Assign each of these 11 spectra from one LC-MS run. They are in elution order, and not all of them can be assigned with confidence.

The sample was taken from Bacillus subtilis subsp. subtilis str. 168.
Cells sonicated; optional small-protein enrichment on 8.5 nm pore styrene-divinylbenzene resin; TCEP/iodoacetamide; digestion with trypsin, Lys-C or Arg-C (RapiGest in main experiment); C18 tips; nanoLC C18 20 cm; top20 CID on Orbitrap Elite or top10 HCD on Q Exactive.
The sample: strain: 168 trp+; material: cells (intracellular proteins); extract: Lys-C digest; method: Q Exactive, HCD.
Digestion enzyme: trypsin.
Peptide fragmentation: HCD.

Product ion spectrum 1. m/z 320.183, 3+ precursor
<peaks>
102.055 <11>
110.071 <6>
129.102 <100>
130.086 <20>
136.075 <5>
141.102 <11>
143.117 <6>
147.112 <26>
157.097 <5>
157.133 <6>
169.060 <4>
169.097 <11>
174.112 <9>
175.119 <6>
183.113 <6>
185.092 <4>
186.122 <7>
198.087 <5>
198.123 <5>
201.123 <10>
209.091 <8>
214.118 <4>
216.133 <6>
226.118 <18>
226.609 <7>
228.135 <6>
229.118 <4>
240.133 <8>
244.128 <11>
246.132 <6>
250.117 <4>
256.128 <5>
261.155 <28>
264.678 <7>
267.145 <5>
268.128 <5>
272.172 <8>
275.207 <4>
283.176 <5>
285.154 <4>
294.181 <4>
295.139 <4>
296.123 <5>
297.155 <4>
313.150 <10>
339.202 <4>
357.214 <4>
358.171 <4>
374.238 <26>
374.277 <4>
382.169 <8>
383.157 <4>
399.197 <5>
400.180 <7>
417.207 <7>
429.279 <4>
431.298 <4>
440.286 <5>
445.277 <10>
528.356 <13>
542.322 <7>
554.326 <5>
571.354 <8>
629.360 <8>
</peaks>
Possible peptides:
1. NSKSPALNK [near certain, 99%]
Calculated mass: 957.5243 Da | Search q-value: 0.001 | Neutral mass: 957.527 Da
Peaks accounted for:
147.112 → y1
261.155 → y2
374.238 → y3
445.277 → y4
542.322 → y5
629.360 → y6
417.207 → b4
129.102 → y1-H2O
130.086 → y1-NH3
244.128 → y2-NH3
357.214 → y3-NH3
313.150 → b3-NH3
399.197 → b4-H2O
400.180 → b4-NH3
256.128 → int SPA

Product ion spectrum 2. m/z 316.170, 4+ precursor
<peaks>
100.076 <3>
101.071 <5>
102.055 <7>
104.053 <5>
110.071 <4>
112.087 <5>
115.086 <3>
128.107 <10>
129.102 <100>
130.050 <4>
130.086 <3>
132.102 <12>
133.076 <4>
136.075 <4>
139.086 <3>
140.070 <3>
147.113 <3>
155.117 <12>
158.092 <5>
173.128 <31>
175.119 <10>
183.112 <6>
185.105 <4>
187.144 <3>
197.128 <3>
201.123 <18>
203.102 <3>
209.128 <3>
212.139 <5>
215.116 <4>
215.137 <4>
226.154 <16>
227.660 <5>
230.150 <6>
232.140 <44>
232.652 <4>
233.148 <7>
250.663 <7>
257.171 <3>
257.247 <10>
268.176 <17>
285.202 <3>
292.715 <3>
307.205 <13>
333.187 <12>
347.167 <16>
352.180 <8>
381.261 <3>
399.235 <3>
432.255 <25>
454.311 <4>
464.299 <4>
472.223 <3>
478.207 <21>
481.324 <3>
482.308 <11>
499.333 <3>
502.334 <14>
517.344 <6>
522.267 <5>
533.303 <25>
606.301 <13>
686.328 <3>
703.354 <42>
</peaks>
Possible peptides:
1. TVETKPKMDGR [near certain, 99%]
Calculated mass: 1260.6496 Da | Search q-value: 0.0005 | Neutral mass: 1260.651 Da
Peaks accounted for:
175.119 → y1
232.140 → y2
347.167 → y3
478.207 → y4
606.301 → y5
703.354 → y6
352.180 → y6++
201.123 → b2
158.092 → y1-NH3
215.116 → y2-NH3
686.328 → y6-NH3
522.267 → y9-H2O++
183.112 → b2-H2O
173.128 → a2
472.223 → int PKMD
102.055 → imm(E)
104.053 → imm(M)
112.087 → imm(R-NH3)

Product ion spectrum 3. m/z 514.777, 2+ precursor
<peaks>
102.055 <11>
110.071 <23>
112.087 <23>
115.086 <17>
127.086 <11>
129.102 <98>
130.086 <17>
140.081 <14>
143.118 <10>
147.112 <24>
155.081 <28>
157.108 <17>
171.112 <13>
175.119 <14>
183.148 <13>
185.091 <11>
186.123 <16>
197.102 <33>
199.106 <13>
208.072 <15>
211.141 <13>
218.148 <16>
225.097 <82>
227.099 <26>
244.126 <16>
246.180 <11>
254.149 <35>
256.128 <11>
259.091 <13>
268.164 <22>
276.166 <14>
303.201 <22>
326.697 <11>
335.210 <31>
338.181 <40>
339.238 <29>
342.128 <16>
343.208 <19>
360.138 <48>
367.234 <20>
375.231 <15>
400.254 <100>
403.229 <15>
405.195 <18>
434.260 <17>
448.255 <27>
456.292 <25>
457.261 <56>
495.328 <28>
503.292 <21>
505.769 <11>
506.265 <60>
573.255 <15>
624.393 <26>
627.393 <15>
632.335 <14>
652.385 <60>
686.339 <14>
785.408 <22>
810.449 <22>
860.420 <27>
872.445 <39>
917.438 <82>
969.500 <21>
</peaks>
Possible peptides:
1. RSVIGRPED [near certain, 99%]
Calculated mass: 1027.5411 Da | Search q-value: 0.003 | Neutral mass: 1027.539 Da
Peaks accounted for:
360.138 → y3
573.255 → y5
686.339 → y6
785.408 → y7
872.445 → y8
343.208 → b3
456.292 → b4
335.210 → b6++
448.255 → b8++
342.128 → y3-H2O
652.385 → b6-NH3
326.697 → b6-NH3++
505.769 → precursor-H2O++
506.265 → precursor-NH3++
102.055 → imm(E)
112.087 → imm(R-NH3)

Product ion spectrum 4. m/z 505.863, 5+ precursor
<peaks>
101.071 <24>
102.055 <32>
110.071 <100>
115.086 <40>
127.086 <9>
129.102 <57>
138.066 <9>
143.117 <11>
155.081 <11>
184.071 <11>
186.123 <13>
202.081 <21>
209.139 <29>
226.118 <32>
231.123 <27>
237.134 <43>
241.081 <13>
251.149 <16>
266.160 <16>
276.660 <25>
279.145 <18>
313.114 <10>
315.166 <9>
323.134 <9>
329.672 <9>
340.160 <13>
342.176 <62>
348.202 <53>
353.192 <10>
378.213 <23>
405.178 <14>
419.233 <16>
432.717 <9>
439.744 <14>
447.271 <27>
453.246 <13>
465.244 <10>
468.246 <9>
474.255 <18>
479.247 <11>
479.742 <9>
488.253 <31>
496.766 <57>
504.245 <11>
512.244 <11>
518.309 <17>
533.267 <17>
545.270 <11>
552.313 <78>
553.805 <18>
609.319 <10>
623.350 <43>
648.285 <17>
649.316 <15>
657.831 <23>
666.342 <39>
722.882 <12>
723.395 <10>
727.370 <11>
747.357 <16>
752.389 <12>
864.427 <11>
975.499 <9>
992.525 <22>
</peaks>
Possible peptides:
1. KHSKPTQANPQGGISNQEAPIHVS [very likely, 90%]
Calculated mass: 2524.2782 Da | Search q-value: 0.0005 | Neutral mass: 2524.279 Da
Peaks accounted for:
342.176 → y3
552.313 → y5
276.660 → y5++
623.350 → y6
752.389 → y7
266.160 → b2
353.192 → b3
439.744 → b8++
992.525 → b9
496.766 → b9++
609.319 → b11++
666.342 → b13++
722.882 → b14++
975.499 → b9-NH3
488.253 → b9-NH3++
657.831 → b13-NH3++
184.071 → int SN-H2O
202.081 → int SN
209.139 → int HV-CO
226.118 → int PQ
237.134 → int HV
251.149 → int IH
315.166 → int ISN
340.160 → int NPQ
348.202 → int PIH
447.271 → int PIHV
453.246 → int PQGGI
512.244 → int PTQAN
101.071 → imm(Q)
102.055 → imm(E)
110.071 → imm(H)

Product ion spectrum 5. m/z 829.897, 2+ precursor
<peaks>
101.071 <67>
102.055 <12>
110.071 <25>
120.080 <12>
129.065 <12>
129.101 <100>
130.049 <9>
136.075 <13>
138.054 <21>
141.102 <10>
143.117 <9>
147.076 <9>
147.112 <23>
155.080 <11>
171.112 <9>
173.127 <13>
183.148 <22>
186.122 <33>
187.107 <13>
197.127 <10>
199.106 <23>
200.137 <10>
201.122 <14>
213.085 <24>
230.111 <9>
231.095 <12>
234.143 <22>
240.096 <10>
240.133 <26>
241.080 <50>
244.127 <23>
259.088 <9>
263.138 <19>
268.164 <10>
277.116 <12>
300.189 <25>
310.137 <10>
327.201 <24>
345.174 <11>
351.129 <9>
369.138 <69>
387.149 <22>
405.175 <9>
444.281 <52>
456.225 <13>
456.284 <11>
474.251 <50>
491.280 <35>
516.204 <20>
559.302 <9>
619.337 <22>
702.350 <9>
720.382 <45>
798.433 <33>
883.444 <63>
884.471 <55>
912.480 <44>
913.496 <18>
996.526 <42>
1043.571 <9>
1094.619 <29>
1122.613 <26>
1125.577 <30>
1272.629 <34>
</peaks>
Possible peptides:
1. EEQFEIYTQKESK [near certain, 99%]
Calculated mass: 1657.7835 Da | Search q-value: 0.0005 | Neutral mass: 1657.779 Da
Peaks accounted for:
147.112 → y1
234.143 → y2
491.280 → y4
619.337 → y5
720.382 → y6
883.444 → y7
996.526 → y8
1125.577 → y9
1272.629 → y10
259.088 → b2
387.149 → b3
129.101 → y1-H2O
345.174 → y3-H2O
474.251 → y4-NH3
241.080 → b2-H2O
369.138 → b3-H2O
516.204 → b4-H2O
102.055 → a1
231.095 → a2
405.175 → int EQF
101.071 → imm(Q)
120.080 → imm(F)
136.075 → imm(Y)

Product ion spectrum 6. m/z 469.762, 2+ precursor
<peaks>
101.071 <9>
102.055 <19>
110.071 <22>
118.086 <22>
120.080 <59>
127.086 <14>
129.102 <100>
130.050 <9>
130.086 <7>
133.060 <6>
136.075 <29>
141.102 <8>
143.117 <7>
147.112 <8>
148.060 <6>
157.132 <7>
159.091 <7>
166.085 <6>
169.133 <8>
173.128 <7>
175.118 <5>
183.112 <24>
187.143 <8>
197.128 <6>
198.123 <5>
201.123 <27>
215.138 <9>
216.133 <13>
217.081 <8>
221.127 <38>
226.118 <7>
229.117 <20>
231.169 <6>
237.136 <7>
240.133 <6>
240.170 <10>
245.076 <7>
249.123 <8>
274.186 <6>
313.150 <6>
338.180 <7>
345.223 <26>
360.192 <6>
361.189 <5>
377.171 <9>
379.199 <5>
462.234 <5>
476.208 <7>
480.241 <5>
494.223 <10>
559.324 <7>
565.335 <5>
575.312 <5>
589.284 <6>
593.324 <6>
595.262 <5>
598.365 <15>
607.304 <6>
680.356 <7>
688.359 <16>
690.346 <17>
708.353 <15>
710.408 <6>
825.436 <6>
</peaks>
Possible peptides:
1. LDSKYTLV [near certain, 98%]
Calculated mass: 937.5120 Da | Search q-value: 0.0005 | Neutral mass: 937.509 Da
Peaks accounted for:
118.086 → y1
231.169 → y2
710.408 → y6
825.436 → y7
229.117 → b2
607.304 → b5
708.353 → b6
690.346 → b6-H2O
201.123 → a2
680.356 → a6
136.075 → imm(Y)

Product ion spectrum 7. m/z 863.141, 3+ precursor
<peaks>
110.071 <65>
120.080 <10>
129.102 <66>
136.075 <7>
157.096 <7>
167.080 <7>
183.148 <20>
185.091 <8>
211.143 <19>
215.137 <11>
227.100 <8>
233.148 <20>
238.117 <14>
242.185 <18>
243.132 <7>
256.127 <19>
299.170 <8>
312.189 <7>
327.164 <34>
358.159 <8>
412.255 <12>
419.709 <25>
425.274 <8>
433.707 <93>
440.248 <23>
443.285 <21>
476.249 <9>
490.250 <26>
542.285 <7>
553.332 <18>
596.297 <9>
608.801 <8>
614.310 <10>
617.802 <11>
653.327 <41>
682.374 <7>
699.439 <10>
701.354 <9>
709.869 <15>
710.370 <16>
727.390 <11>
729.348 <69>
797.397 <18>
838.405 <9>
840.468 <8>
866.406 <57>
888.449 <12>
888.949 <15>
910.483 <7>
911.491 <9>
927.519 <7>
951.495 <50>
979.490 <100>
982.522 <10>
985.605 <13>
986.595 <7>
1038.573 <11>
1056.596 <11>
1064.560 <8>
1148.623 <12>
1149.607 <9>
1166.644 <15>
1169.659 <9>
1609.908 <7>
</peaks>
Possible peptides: unidentified
Neutral mass: 2586.401 Da

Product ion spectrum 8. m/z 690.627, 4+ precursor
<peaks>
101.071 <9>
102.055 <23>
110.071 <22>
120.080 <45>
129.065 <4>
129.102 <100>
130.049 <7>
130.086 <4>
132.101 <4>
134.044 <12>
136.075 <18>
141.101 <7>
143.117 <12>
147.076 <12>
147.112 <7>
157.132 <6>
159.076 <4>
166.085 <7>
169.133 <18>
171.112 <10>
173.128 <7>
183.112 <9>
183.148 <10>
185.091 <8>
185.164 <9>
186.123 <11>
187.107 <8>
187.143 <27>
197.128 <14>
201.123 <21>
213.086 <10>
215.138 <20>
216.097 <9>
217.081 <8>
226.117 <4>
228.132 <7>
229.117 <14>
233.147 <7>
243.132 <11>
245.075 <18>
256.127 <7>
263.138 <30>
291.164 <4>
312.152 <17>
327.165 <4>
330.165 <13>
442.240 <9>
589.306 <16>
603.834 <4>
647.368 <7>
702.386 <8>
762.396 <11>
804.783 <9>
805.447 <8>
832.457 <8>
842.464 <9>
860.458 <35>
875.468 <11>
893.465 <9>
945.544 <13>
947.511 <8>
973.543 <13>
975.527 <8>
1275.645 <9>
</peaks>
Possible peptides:
1. RGVEFLTGLPVTNVEGNVIDLKDGSK with an M+2 precursor [very likely, 85%]
Calculated mass: 2756.4709 Da | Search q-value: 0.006 | Neutral mass: 2758.479 Da (M+2 peak)
Peaks accounted for:
147.112 → y1
291.164 → y3
647.368 → y6
762.396 → y7
442.240 → b4
589.306 → b5
702.386 → b6
860.458 → b8
973.543 → b9
129.102 → y1-H2O
130.086 → y1-NH3
832.457 → a8
945.544 → a9
102.055 → imm(E)
120.080 → imm(F)

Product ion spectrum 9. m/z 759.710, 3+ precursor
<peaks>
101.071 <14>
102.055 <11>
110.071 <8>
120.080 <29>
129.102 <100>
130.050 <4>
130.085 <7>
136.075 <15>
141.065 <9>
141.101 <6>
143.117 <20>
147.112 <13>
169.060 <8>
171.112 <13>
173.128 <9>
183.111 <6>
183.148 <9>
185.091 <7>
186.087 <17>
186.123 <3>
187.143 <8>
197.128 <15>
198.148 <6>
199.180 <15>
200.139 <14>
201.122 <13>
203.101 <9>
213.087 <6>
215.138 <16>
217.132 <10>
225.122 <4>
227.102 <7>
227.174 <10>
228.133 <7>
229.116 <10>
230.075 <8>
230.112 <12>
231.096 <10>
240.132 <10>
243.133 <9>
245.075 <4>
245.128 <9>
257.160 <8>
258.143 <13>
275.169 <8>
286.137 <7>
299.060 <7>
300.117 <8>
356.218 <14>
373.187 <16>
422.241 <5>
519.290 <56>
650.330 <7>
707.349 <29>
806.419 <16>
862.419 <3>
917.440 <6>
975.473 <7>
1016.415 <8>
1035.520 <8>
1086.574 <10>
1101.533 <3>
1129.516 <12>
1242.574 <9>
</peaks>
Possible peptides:
1. ANTDEEARELLTQVGMPFQK [near certain, 99%]
Calculated mass: 2276.1107 Da | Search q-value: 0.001 | Neutral mass: 2276.108 Da
Peaks accounted for:
147.112 → y1
275.169 → y2
422.241 → y3
519.290 → y4
650.330 → y5
707.349 → y6
806.419 → y7
1035.520 → y9
186.087 → b2
1016.415 → b9
1129.516 → b10
1242.574 → b11
129.102 → y1-H2O
130.085 → y1-NH3
257.160 → y2-H2O
258.143 → y2-NH3
917.440 → y8-NH3
169.060 → b2-NH3
356.218 → int ELL
373.187 → int PFQ
101.071 → imm(Q)
102.055 → imm(E)
120.080 → imm(F)

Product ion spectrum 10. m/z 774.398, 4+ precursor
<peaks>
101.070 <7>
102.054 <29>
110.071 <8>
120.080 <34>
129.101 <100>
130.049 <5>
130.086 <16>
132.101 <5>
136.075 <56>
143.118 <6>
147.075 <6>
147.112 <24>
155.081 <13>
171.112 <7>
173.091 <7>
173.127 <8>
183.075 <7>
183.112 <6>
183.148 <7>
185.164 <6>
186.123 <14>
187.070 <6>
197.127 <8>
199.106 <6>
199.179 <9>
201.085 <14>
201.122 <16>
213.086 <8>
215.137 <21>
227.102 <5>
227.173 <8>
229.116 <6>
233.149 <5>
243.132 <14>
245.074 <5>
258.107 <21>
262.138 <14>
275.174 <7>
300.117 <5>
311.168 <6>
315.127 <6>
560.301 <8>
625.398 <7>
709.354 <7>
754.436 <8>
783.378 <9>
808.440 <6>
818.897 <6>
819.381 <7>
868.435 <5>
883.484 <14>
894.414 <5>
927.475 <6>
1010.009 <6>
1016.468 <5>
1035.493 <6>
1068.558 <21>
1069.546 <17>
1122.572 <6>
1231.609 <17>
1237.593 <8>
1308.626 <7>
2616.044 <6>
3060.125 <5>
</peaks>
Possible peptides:
1. IREILEEANYIIAGEAADGEQAADLYKK with an M+1 precursor [very likely, 90%]
Calculated mass: 3092.5666 Da | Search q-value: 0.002 | Neutral mass: 3093.563 Da (M+1 peak)
Peaks accounted for:
147.112 → y1
808.440 → y7
1122.572 → y10
1237.593 → y11
1308.626 → y12
783.378 → y15++
818.897 → y16++
625.398 → b5
754.436 → b6
883.484 → b7
1068.558 → b9
1231.609 → b10
129.101 → y1-H2O
130.086 → y1-NH3
258.107 → int AGE
315.127 → int EAN
101.070 → imm(Q)
102.054 → imm(E)
136.075 → imm(Y)

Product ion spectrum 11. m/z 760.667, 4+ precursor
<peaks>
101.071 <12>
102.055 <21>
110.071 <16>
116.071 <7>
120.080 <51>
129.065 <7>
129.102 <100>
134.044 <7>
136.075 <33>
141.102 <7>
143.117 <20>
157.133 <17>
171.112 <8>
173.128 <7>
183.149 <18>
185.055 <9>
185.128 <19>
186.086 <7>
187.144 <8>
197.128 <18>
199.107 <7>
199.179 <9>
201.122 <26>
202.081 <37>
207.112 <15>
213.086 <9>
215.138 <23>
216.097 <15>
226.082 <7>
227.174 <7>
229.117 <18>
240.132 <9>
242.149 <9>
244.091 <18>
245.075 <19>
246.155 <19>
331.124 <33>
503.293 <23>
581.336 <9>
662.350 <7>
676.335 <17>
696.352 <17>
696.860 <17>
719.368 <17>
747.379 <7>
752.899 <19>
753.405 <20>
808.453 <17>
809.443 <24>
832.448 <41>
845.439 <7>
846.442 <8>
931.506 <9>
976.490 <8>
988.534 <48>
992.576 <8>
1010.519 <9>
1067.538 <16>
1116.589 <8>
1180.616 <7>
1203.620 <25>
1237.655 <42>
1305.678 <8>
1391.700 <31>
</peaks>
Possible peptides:
1. SNEVPRVLN[Deamidated]GLGIAIISTSQGVLTDKEAR with an M+1 precursor [very likely, 90%]
Calculated mass: 3037.6408 Da | Neutral mass: 3038.639 Da (M+1 peak)
Peaks accounted for:
246.155 → y2
503.293 → y4
719.368 → y6
832.448 → y7
931.506 → y8
988.534 → y9
1116.589 → y10
1203.620 → y11
1391.700 → y13
696.352 → y13++
752.899 → y14++
809.443 → y15++
202.081 → b2
331.124 → b3
1010.519 → b9
1067.538 → b10
1180.616 → b11
1237.655 → b12
185.055 → b2-NH3
242.149 → int GIA
581.336 → int PRVLN[Deamidated]
101.071 → imm(Q)
102.055 → imm(E)
696.860 → y13++ 13C
753.405 → y14++ 13C